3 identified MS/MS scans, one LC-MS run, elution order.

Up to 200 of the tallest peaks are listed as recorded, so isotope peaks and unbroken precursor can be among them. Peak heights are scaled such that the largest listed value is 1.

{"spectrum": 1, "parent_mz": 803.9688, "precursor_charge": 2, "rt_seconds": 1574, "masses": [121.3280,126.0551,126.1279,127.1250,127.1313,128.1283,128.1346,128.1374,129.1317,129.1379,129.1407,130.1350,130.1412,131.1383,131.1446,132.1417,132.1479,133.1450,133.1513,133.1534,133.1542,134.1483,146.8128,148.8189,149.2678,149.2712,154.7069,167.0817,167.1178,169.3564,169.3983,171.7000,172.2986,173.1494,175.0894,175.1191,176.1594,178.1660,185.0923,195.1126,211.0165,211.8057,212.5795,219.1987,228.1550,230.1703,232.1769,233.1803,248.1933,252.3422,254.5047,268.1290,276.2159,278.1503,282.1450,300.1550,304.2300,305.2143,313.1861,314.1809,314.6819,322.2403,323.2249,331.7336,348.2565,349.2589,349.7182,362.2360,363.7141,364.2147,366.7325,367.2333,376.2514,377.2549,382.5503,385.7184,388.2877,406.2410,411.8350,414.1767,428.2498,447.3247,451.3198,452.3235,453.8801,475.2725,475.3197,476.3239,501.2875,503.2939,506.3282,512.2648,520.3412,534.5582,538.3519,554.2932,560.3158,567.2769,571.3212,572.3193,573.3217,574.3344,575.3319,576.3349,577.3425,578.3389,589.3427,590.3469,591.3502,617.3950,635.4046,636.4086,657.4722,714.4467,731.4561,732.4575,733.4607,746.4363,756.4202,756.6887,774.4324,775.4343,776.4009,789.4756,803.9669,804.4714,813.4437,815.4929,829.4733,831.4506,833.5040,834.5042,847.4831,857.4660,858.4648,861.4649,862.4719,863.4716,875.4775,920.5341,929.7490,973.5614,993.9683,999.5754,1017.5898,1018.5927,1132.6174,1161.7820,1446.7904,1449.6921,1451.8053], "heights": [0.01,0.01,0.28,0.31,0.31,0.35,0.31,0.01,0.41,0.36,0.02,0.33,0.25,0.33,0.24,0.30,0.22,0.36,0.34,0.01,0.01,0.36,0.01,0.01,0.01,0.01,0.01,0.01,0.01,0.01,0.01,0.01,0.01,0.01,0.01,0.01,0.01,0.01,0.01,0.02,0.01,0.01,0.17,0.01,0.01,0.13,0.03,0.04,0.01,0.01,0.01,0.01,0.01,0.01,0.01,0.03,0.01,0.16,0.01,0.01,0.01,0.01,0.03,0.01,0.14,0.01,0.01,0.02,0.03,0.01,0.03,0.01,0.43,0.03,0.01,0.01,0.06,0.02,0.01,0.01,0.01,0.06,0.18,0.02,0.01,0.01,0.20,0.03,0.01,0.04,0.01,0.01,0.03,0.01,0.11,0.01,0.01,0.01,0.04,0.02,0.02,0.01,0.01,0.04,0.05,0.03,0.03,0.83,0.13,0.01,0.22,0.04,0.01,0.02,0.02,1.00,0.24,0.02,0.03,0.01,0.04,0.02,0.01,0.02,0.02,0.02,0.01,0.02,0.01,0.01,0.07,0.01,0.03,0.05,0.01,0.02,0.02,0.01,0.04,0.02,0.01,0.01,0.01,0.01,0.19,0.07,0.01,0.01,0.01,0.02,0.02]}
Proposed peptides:
1. [TMTpro]-AVDPSTPPSK[TMTpro]	confident
Monoisotopic mass: 1605.9223 Da
Organism: Rattus norvegicus
Assigned peaks:
* 126.1279 = tag reporter
* 127.1250 = tag reporter
* 127.1313 = tag reporter
* 128.1283 = tag reporter
* 128.1346 = tag reporter
* 128.1374 = tag reporter
* 129.1317 = tag reporter
* 129.1379 = tag reporter
* 129.1407 = tag reporter
* 130.1350 = tag reporter
* 130.1412 = tag reporter
* 131.1383 = tag reporter
* 131.1446 = tag reporter
* 132.1417 = tag reporter
* 132.1479 = tag reporter
* 133.1450 = tag reporter
* 133.1513 = tag reporter
* 133.1534 = tag reporter
* 133.1542 = tag reporter
* 134.1483 = tag reporter
* 167.0817 = PS-H2O internal
* 167.1178 = PP-CO internal
* 185.0923 = PS internal
* 195.1126 = PP internal
* 282.1450 = PPS internal
* 305.2143 = tag ion
* 348.2565 = a1
* 349.2589 = a1 isotope
* 376.2514 = b1
* 377.2549 = b1 isotope
* 447.3247 = a2
* 451.3198 = y1
* 452.3235 = y1 isotope
* 475.3197 = b2
* 476.3239 = b2 isotope
* 520.3412 = y2-H2O
* 538.3519 = y2
* 567.2769 = PSTPPS internal
* 590.3469 = b3
* 591.3502 = b3 isotope
* 617.3950 = y3-H2O
* 635.4046 = y3
* 636.4086 = y3 isotope
* 714.4467 = y4-H2O
* 732.4575 = y4
* 733.4607 = y4 isotope
* 746.4363 = a5
* 756.4202 = b5-H2O
* 774.4324 = b5
* 775.4343 = b5 isotope
* 803.9669 = precursor++
* 804.4714 = precursor++ isotope
* 815.4929 = y5-H2O
* 833.5040 = y5
* 834.5042 = y5 isotope
* 847.4831 = a6
* 857.4660 = b6-H2O
* 858.4648 = b6-H2O isotope
* 875.4775 = b6
* 920.5341 = y6
* 999.5754 = y7-H2O
* 1017.5898 = y7
* 1018.5927 = y7 isotope
* 1132.6174 = y8

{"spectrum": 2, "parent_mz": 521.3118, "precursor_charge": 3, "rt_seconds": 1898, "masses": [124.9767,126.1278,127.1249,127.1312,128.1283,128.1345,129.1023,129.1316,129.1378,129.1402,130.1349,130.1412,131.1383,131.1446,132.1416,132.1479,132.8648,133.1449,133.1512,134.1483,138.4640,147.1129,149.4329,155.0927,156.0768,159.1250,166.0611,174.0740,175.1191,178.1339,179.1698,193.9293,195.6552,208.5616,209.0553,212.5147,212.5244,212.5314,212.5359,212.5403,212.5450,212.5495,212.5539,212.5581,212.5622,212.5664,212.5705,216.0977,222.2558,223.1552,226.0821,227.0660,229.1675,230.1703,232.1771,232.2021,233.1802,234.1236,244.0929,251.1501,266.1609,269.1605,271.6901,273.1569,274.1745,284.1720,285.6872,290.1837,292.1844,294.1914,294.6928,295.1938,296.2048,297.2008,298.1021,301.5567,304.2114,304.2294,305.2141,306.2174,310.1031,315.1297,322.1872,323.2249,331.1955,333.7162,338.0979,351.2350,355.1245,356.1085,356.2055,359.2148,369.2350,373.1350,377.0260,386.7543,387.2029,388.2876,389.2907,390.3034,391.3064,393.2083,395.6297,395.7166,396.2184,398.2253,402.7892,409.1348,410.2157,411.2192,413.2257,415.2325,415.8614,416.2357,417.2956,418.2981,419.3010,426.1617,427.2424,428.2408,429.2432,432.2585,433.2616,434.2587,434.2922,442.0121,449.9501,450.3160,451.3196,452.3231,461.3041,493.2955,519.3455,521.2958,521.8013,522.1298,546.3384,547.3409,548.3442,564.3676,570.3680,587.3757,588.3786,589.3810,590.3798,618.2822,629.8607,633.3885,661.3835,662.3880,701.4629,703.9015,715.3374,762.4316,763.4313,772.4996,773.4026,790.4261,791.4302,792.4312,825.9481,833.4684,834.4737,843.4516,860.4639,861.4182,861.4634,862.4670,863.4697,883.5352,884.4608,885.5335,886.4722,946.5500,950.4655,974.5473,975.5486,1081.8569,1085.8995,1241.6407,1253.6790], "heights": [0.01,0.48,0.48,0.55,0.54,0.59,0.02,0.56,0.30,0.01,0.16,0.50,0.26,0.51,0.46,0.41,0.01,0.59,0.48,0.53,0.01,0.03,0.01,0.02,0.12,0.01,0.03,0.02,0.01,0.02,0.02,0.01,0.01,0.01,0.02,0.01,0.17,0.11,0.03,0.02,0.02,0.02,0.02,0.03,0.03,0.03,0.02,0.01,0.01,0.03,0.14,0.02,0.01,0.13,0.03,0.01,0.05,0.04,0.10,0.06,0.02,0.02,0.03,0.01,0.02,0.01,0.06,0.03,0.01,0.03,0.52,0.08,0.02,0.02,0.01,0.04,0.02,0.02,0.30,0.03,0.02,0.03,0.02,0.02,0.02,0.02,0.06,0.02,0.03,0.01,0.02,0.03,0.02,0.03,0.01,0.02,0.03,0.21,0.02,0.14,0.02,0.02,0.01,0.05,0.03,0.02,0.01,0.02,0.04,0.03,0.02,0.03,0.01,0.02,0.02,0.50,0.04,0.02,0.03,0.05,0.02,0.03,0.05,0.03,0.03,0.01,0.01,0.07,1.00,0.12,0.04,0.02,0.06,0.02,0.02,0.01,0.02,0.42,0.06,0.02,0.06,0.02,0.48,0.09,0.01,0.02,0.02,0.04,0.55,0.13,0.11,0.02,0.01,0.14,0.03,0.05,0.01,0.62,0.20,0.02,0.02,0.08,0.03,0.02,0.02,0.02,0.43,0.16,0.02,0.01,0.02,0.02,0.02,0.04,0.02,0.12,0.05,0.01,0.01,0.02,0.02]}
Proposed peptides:
1. [TMTpro]-LENEALHK[TMTpro]	confident
Monoisotopic mass: 1560.9121 Da
Assigned peaks:
* 126.1278 = tag reporter
* 127.1249 = tag reporter
* 127.1312 = tag reporter
* 128.1283 = tag reporter
* 128.1345 = tag reporter
* 129.1316 = tag reporter
* 129.1378 = tag reporter
* 129.1402 = tag reporter
* 130.1349 = tag reporter
* 130.1412 = tag reporter
* 131.1383 = tag reporter
* 131.1446 = tag reporter
* 132.1416 = tag reporter
* 132.1479 = tag reporter
* 133.1449 = tag reporter
* 133.1512 = tag reporter
* 134.1483 = tag reporter
* 216.0977 = EN-CO internal
* 223.1552 = LH-CO internal
* 226.0821 = EN-H2O internal
* 244.0929 = EN internal
* 251.1501 = LH internal
* 294.6928 = y2++
* 295.1938 = y2++ isotope
* 305.2141 = tag ion
* 306.2174 = tag ion isotope
* 315.1297 = NEA internal
* 322.1872 = ALH internal
* 351.2350 = y3++
* 355.1245 = ENE-H2O internal
* 373.1350 = ENE internal
* 386.7543 = y4++
* 390.3034 = a1
* 391.3064 = a1 isotope
* 418.2981 = b1
* 419.3010 = b1 isotope
* 434.2922 = y1-NH3
* 451.3196 = y1
* 452.3231 = y1 isotope
* 519.3455 = a2
* 547.3409 = b2
* 548.3442 = b2 isotope
* 570.3680 = y2-H2O
* 588.3786 = y2
* 589.3810 = y2 isotope
* 590.3798 = y2 2nd isotope
* 633.3885 = a3
* 661.3835 = b3
* 662.3880 = b3 isotope
* 701.4629 = y3
* 762.4316 = a4
* 763.4313 = a4 isotope
* 772.4996 = y4
* 773.4026 = b4-NH3
* 790.4261 = b4
* 791.4302 = b4 isotope
* 792.4312 = b4 2nd isotope
* 833.4684 = a5
* 834.4737 = a5 isotope
* 843.4516 = b5-H2O
* 861.4634 = b5
* 862.4670 = b5 isotope
* 863.4697 = b5 2nd isotope
* 883.5352 = y5-H2O
* 946.5500 = a6
* 974.5473 = b6
* 975.5486 = b6 isotope

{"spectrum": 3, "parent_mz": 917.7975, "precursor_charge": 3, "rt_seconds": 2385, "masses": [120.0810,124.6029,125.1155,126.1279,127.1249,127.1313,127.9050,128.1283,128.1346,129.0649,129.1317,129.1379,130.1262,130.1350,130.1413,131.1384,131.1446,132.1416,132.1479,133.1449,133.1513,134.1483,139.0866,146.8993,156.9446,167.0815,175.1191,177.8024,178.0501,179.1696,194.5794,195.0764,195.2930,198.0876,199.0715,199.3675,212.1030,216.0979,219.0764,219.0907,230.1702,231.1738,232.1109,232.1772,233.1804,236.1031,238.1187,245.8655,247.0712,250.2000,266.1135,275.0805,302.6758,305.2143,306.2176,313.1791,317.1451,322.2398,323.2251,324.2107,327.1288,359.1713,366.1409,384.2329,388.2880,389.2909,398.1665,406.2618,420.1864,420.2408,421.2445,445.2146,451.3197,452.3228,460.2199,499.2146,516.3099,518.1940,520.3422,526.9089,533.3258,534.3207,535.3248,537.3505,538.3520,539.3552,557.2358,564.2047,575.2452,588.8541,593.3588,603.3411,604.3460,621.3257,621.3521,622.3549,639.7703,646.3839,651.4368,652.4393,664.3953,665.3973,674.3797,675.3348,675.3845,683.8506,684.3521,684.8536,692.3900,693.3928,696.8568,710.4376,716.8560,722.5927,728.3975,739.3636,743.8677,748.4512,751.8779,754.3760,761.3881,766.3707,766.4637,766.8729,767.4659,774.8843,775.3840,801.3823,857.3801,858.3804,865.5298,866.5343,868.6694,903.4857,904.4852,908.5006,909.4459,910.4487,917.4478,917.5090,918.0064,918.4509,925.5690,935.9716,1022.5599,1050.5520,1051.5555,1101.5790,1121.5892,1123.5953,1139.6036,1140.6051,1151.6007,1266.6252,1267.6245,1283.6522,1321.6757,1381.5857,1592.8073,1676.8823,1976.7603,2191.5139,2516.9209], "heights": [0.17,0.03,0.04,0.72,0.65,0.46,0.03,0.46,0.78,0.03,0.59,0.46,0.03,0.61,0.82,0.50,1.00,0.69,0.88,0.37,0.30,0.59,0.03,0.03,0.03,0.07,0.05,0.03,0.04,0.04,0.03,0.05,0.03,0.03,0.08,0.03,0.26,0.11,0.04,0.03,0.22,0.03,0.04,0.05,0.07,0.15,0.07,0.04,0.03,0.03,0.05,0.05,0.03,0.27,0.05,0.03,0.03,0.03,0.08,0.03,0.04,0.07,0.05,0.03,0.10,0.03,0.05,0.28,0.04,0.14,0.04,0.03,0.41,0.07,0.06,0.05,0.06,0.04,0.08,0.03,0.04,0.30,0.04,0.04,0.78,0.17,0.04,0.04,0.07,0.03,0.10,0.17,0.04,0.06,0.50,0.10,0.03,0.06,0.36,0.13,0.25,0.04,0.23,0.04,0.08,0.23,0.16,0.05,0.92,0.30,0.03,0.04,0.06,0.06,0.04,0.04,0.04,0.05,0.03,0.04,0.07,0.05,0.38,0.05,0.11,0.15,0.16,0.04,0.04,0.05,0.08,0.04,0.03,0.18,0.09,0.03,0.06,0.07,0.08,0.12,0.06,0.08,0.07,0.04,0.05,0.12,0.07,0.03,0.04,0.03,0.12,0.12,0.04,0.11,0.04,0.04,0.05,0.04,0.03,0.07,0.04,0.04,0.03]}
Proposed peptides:
1. [TMTpro]-TQSAPNFTDM[Oxidation]QANC[Carbamidomethyl]VDISK[TMTpro]	fairly confident
Monoisotopic mass: 2750.3501 Da
Organism: Rattus norvegicus
Assigned peaks:
* 120.0810 = Imm-F
* 126.1279 = tag reporter
* 127.1249 = tag reporter
* 127.1313 = tag reporter
* 128.1283 = tag reporter
* 128.1346 = tag reporter
* 129.1317 = tag reporter
* 129.1379 = tag reporter
* 130.1350 = tag reporter
* 130.1413 = tag reporter
* 131.1384 = tag reporter
* 131.1446 = tag reporter
* 132.1416 = tag reporter
* 132.1479 = tag reporter
* 133.1449 = tag reporter
* 133.1513 = tag reporter
* 134.1483 = tag reporter
* 198.0876 = QS-H2O internal
* 212.1030 = PN internal
* 216.0979 = QS internal
* 275.0805 = NC[Carbamidomethyl] internal
* 305.2143 = tag ion
* 306.2176 = tag ion isotope
* 359.1713 = PNF internal
* 406.2618 = b1
* 451.3197 = y1
* 452.3228 = y1 isotope
* 460.2199 = PNFT internal
* 516.3099 = b2-H2O
* 520.3422 = y2-H2O
* 534.3207 = b2
* 535.3248 = b2 isotope
* 538.3520 = y2
* 539.3552 = y2 isotope
* 575.2452 = PNFTD internal
* 593.3588 = a3
* 603.3411 = b3-H2O
* 604.3460 = b3-H2O isotope
* 621.3521 = b3
* 622.3549 = b3 isotope
* 651.4368 = y3
* 652.4393 = y3 isotope
* 664.3953 = a4
* 665.3973 = a4 isotope
* 674.3797 = b4-H2O
* 675.3845 = b4-H2O isotope
* 692.3900 = b4
* 693.3928 = b4 isotope
* 748.4512 = y4-H2O
* 766.4637 = y4
* 767.4659 = y4 isotope
* 865.5298 = y5
* 866.5343 = y5 isotope
* 903.4857 = b6
* 904.4852 = b6 isotope
* 1022.5599 = a7
* 1050.5520 = b7
* 1051.5555 = b7 isotope
* 1121.5892 = y7-H2O
* 1139.6036 = y7
* 1140.6051 = y7 isotope
* 1151.6007 = b8
* 1266.6252 = b9
* 1267.6245 = b9 isotope
* 1321.6757 = y9-NH3

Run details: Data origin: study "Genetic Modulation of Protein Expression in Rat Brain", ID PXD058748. The biological source of the sample is Rattus norvegicus. Conditions of this sample: material: whole brain. Proteins were digested with trypsin. Instrument and fragmentation method: Orbitrap Fusion, HCD.